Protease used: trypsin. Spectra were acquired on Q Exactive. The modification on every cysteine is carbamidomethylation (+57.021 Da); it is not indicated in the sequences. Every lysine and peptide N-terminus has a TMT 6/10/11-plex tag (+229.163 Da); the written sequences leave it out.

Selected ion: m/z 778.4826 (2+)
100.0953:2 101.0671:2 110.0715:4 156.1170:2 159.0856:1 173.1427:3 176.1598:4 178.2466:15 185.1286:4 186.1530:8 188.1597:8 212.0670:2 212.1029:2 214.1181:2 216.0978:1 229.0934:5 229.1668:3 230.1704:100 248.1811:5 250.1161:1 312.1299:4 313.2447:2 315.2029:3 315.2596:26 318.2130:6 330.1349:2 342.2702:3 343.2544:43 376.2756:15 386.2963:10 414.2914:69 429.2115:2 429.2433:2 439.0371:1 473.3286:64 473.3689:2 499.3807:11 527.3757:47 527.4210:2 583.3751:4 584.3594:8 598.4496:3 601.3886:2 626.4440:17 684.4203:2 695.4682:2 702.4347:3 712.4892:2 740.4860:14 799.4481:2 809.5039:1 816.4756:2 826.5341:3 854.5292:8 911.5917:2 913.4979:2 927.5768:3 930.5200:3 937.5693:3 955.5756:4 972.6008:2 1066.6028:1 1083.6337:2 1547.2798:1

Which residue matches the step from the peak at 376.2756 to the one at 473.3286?
The distance between the peaks is 97.0530, which fits the residue mass of proline (P), 97.0528.

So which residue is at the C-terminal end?
Lysine [K].

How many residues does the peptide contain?
Residues: 10.

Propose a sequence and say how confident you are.
LALVNNTQPK [very high]

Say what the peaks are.
int. AL	185.1286
int. VN	214.1181
int. NT	216.0978
int. NN	229.0934
whole tag	230.1704
a1	315.2596
b1	343.2544
y1	376.2756
a2	386.2963
b2	414.2914
int. VNNT	429.2115
y2	473.3286
a3	499.3807
b3	527.3757
y3-18	583.3751
y3-17	584.3594
a4	598.4496
y3	601.3886
b4	626.4440
y4-18	684.4203
y4	702.4347
a5	712.4892
b5	740.4860
y5-17	799.4481
y5	816.4756
a6	826.5341
b6	854.5292
y6-17	913.4979
a7	927.5768
y6	930.5200
b7-18	937.5693
b7	955.5756
b8-17	1066.6028
b8	1083.6337

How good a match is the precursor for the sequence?
By calculation the m/z is 778.4822, which means an error of +0.5 ppm.